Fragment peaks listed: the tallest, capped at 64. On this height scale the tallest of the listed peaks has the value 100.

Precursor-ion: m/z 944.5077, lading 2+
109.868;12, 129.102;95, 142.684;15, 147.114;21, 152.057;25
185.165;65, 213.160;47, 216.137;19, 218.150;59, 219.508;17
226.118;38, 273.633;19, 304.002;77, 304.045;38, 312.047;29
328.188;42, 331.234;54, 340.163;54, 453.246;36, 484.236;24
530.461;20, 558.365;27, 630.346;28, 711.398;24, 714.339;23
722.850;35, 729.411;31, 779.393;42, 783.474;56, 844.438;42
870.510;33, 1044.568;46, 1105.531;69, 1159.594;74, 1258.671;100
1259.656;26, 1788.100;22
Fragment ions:
ion	m/z
y1 +K	147.11
y2 +A	218.15
y3 +I	331.23
y5 +NI	558.37
y7 +PQ	783.47
y8 +S	870.51
y10 +SS	1044.57
y11 +D	1159.59
y12 +V	1258.67
b2 +IV	213.16
b3 +D	328.19
b6 +SSK	630.35
b7 +V	729.41
b8 +D	844.44
b11 +SSS	1105.53
b14^2+ +PQN	722.85
b15^2+ +I	779.39
y1-H2O	129.10
b5-H2O	484.24
b7-H2O	711.40
b14-NH3^2+	714.34
a2	185.17
internal SK	216.14
internal PQ	226.12
internal PQN	340.16
internal PQNI	453.25
Possible identities:
1. IVDSSKVDSSSPQNIIAK [confident]
Elemental formula: C80H138N22O30
Mass error: +3.1 ppm
Bonds covered: 12 of 17
Observed mass: 1887.001 Da
Residues the ladder does not order: I1-V2, S4-K6, P12-Q13

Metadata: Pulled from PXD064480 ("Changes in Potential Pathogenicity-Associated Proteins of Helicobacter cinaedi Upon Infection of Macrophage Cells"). Source species: Helicobacter cinaedi CCUG 18818 = ATCC BAA-847. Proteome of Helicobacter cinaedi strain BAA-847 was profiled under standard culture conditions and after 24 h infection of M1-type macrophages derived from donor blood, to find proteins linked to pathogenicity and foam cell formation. Experimental condition: strain: ATCC BAA-847. Protein digestion was performed with trypsin. Recorded on Q Exactive HF.